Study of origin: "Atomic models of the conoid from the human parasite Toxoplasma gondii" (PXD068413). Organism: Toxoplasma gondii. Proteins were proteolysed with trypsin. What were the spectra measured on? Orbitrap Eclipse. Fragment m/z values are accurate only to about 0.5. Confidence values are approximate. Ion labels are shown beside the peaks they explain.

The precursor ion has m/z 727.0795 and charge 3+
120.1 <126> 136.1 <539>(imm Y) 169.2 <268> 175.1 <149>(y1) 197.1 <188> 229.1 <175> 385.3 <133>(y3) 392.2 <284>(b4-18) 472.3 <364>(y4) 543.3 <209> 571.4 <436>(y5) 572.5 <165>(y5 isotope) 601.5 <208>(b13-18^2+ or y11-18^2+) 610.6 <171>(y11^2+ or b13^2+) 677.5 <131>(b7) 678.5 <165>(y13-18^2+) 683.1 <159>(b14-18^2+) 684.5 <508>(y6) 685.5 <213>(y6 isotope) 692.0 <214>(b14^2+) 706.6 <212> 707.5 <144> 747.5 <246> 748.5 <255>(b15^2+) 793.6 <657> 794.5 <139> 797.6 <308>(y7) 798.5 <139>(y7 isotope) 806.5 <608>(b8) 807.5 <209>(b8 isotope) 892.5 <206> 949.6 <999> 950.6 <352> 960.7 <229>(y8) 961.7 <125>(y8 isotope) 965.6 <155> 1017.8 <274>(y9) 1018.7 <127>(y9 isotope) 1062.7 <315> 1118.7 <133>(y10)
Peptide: VGPRPGLEPGTTGYLLVSPLR
Certainty: confident
Modified residues: none | Theoretical neutral mass: 2178.2161 Da | Precursor mass error: +0.3 ppm | Intensity explained: 59% | Cleavages seen: 11 of 20 | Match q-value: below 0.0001 | Protein's organism: Toxoplasma gondii | Order not fixed by the main ion series: V1-L7, P9-T11, P19-L20